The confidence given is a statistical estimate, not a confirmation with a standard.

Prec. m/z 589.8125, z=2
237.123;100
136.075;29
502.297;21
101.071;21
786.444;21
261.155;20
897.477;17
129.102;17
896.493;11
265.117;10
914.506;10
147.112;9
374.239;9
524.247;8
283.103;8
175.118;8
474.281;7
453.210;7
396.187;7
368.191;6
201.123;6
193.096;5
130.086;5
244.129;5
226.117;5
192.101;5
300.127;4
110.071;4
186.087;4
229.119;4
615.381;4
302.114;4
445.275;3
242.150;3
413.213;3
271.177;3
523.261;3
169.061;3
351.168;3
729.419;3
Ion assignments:
  237.12 a2
  136.08 Imm-Y
  502.30 y5
  101.07 Imm-Q
  786.44 y8
  261.16 y2
  897.48 y9-NH3
  129.10 y1-H2O
  265.12 b2
  914.51 y9
  147.11 y1
  374.24 y3
  130.09 y1-NH3
  244.13 y2-NH3
  300.13 int. QGN
  186.09 int. QG
  615.38 y6
  445.28 y4
  242.15 int. IGA
  413.21 int. QGNI
  729.42 y7
Peptide call: TYQGNIGAINK (firm, 99%)
Modified residues: none; Chemical formula: C51H83N15O17; Calculated mass: 1177.6091 Da; Error: +1.1 ppm; Bond coverage: 9 of 10; Measured neutral mass: 1177.610 Da

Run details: Peptides were generated by digestion with trypsin. The mass spectrometer was Q Exactive. Where isotope peaks gave a fragment's charge, it was converted to its singly charged m/z.